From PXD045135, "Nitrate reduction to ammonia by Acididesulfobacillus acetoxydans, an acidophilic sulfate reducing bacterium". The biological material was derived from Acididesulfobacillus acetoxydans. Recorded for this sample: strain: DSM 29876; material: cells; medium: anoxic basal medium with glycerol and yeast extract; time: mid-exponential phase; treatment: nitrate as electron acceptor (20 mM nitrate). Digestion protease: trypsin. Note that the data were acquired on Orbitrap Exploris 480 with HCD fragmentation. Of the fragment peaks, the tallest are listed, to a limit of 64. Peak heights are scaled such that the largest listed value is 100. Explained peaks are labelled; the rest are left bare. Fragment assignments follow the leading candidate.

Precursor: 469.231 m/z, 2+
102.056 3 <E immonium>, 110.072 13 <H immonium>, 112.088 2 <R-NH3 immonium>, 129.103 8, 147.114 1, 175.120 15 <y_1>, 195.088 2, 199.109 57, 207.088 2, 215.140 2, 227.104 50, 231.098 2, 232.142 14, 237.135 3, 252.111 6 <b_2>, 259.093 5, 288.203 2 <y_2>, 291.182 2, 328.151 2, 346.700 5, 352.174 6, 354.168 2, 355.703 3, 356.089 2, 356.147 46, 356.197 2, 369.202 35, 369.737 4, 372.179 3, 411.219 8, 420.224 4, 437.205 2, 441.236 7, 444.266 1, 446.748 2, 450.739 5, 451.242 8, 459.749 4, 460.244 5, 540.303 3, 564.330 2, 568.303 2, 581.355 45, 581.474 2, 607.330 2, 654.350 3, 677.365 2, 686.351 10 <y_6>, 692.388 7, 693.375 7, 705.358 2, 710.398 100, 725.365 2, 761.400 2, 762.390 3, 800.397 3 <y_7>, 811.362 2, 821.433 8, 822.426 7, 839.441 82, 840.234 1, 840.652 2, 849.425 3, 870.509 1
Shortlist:
- HNPGDEIR | 90%
PTMs: none; Intensity explained: 8%; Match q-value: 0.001; Protein match: ACT domain-containing protein (DEACI_0380, A0A8S0Y3W8); Observed mass: 936.447 Da; Stretches of unproven order: P3-E6
Likely also present: PEEIVHGR (2+, m/z 468.75): 227.10 [b_2], 232.14 [y_2], 356.15 [b_3], 369.20 [y_3], 568.30 [b_5], 581.36 [y_5], 705.36 [b_6], 710.40 [y_6], 839.44 [y_7]